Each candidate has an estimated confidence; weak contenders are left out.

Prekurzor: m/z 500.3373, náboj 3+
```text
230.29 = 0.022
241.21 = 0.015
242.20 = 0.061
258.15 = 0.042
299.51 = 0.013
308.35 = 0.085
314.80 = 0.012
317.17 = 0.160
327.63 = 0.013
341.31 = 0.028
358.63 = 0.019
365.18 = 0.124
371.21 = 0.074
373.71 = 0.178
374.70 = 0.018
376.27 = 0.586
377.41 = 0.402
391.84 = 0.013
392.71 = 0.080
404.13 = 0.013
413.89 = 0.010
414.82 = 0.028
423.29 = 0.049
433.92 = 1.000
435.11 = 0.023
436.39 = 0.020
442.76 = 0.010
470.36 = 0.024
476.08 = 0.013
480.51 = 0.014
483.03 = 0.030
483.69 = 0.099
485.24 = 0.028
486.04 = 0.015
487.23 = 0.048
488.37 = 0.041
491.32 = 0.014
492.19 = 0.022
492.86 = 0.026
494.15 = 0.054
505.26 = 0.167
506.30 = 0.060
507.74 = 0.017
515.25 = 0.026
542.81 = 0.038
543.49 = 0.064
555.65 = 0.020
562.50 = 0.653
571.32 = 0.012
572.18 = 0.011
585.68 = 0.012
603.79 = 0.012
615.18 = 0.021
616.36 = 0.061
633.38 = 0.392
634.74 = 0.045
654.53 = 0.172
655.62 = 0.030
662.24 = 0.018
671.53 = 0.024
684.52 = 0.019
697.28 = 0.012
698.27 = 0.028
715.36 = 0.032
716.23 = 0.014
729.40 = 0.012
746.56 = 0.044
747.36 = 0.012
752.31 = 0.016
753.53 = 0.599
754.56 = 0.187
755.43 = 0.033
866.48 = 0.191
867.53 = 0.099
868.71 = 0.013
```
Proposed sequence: [+229.1629]-ILVVVLQEK[+229.1629] 0.99
Precursor mass error: +0.0 ppm
Taxon: Homo sapiens
Measured neutral mass: 1497.990 Da
Assigned peaks:
* 317.17 = y3++
* 365.18 = y4-NH3++ or y4-H2O++
* 373.71 = y4++
* 376.27 = y1
* 423.29 = y5++
* 433.92 = b6++
* 505.26 = y2
* 506.30 = y2 13C
* 562.50 = b8++
* 616.36 = y3-NH3
* 633.38 = y3
* 654.53 = b4
* 655.62 = b4 13C
* 746.56 = y4
* 753.53 = b5
* 754.56 = b5 13C
* 866.48 = b6
* 867.53 = b6 13C

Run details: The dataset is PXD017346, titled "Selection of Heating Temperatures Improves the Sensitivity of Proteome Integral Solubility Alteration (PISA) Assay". The sample material stems from Homo sapiens. The study evaluates how the choice of heating temperatures affects the sensitivity of the proteome integral solubility alteration (PISA) thermal shift assay. Human cell line lysate was treated with a ligand (here 10 mM NAD) or control, heated at selected temperatures (52 and 54 °C), and the soluble fractions were compared by TMT-based quantitative proteomics. The sample: material: cell line lysate. Protein digestion was performed with trypsin. Tandem mass spectra were obtained on Orbitrap Fusion by means of CID fragmentation. MS2 resolution: low (0.5 m/z tolerance).